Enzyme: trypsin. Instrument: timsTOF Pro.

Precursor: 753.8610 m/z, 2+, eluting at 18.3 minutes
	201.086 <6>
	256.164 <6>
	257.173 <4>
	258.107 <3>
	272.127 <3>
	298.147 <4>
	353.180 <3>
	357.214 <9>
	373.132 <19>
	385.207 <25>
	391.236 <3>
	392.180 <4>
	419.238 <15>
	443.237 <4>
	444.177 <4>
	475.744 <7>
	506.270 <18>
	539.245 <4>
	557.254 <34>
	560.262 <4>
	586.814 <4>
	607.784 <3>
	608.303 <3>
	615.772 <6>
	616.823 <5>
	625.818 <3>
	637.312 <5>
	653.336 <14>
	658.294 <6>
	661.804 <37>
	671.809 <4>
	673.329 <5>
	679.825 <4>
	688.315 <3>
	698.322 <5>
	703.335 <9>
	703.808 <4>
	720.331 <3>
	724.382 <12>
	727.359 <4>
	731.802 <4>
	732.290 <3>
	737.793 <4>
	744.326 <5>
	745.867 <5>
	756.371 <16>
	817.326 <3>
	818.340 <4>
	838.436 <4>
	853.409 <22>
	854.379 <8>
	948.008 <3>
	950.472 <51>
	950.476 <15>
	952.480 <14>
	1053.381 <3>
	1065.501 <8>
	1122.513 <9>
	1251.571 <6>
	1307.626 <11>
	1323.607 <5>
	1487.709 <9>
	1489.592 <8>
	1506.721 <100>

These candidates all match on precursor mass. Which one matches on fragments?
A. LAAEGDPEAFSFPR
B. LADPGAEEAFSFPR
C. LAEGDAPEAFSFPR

Chosen: A (LAAEGDPEAFSFPR). The matched b and y ions number 15 for A, 7 for B and 10 for C.

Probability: 0.99
Interpreted peaks: 201.086 (int(AE)); 256.164 (b3); 258.107 (int(AEG)); 357.214 (a4); 373.132 (int(AEGD)); 385.207 (b4); 419.238 (y3); 475.744 (y8 2+); 506.270 (y4); 539.245 (b6-H2O); 557.254 (b6); 653.336 (y5); 661.804 (y12 2+); 688.315 (y13-H2O 2+); 724.382 (y6); 853.409 (y7); 854.379 (b9); 950.472 (y8); 1065.501 (y9); 1122.513 (y10); 1251.571 (y11); 1506.721 (precursor)